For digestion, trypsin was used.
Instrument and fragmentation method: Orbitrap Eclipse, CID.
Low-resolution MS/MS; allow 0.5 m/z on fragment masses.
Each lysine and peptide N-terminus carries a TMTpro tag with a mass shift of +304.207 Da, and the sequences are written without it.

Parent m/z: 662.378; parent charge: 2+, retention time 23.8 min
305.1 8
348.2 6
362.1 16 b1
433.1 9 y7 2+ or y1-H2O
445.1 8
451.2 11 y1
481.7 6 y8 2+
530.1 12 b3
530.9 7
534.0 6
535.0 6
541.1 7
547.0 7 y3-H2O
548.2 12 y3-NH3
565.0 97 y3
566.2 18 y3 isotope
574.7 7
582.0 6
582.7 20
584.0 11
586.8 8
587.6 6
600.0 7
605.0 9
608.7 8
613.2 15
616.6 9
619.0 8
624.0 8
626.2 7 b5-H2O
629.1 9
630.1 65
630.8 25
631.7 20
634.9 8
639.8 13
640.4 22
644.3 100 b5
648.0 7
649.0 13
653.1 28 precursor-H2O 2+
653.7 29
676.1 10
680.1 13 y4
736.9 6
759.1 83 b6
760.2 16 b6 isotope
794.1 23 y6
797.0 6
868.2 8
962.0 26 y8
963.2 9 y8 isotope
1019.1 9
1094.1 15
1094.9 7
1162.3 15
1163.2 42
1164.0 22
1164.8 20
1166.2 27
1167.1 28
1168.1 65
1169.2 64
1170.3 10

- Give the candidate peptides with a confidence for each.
  1. GPAGGDGGK [0.99]